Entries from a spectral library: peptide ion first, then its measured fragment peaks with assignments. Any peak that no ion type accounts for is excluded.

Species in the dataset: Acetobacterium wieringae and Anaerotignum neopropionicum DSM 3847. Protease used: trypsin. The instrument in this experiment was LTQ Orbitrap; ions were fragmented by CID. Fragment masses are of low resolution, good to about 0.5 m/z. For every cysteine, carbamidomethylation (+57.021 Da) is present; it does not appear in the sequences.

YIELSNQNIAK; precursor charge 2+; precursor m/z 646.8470
1016.49(100) (y9)
887.49(57) (y8)
848.49(10) (b7)
775.54(8) (y7 M+1)
774.38(89) (y7)
687.48(25) (y6)
638.06(45) (parent-H2O^2)
606.30(7) (b5)
573.38(9) (y5)
519.24(14) (b4)
508.83(7) (y9^2)
445.43(13) (y4)
406.24(18) (b3)
277.14(18) (b2)
249.14(26) (a2)
218.14(8) (y2)
Match probability: 0.99